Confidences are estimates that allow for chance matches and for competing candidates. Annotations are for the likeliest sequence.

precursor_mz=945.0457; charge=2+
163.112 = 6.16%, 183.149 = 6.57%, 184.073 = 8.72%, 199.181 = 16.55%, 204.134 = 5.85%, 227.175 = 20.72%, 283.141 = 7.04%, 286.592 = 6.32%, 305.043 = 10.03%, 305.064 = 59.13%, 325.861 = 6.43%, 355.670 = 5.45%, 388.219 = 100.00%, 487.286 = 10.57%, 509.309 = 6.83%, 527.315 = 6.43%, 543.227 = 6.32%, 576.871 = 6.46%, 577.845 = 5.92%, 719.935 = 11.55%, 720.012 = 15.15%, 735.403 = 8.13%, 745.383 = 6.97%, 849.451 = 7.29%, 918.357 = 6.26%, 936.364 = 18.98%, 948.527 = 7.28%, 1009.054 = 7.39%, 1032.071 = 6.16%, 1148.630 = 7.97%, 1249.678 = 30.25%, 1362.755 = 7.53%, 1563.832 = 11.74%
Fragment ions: 204.134 [y2], 388.219 [y4], 487.286 [y5], 735.403 [y7], 849.451 [y8], 1148.630 [y11], 1249.678 [y12], 1362.755 [y13], 1563.832 [y15], 227.175 [b2], 527.315 [b5], 509.309 [b5-H2O], 199.181 [a2]
Best candidate: ILVNSITSLVNTFVPSGK
Confidence in the match: very high
Mods: none
Precursor error: +5.2 ppm
Matched intensity: 53%
Cleavages seen: 10 of 17
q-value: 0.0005
Protein's organism: Mus musculus
Order taken from the database: N4-S5, S8-V10, T12-F13, P15-S16, G17-K18

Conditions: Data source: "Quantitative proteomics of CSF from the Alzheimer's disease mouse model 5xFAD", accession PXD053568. Taxon: Mus musculus. The study tests how amyloid pathology in the 5xFAD Alzheimer's disease mouse model changes the cerebrospinal fluid proteome, using an improved CSF collection method. CSF from 7-month-old 5xFAD mice and wild-type littermates (n = 5 each) was analysed by label-free LC-MS/MS with both data-dependent and data-independent acquisition. Experimental condition: material: cerebrospinal fluid. Proteins were digested with trypsin. Run on Q Exactive HF, fragmented with HCD.